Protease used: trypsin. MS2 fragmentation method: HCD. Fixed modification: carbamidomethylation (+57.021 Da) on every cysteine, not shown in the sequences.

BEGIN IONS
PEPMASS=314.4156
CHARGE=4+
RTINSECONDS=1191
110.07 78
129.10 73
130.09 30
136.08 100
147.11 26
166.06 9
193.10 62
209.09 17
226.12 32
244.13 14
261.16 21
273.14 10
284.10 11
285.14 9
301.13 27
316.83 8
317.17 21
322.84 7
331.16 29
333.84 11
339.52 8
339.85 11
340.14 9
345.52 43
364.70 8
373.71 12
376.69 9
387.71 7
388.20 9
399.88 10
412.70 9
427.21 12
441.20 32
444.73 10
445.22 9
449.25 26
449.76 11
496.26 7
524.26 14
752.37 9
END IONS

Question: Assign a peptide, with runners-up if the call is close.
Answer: GYHHRTEINK
Posterior probability: 90%
Competing matches: GYHHRTELNK, probability 10%

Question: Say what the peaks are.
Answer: 147.11 = y_1, 261.16 = y_2, 449.25 = y_7++, 345.52 = y_8+++, 399.88 = y_9+++, 376.69 = b_6++, 441.20 = b_7++, 129.10 = y_1-H2O, 130.09 = y_1-NH3, 244.13 = y_2-NH3, 340.14 = b_3-H2O, 193.10 = a_2, 273.14 = int YH-CO, 301.13 = int YH, 524.26 = int HRTE, 110.07 = imm. H, 136.08 = imm. Y

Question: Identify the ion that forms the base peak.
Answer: m/z 136.08 corresponds to imm. Y, i.e. the immonium ion of tyrosine.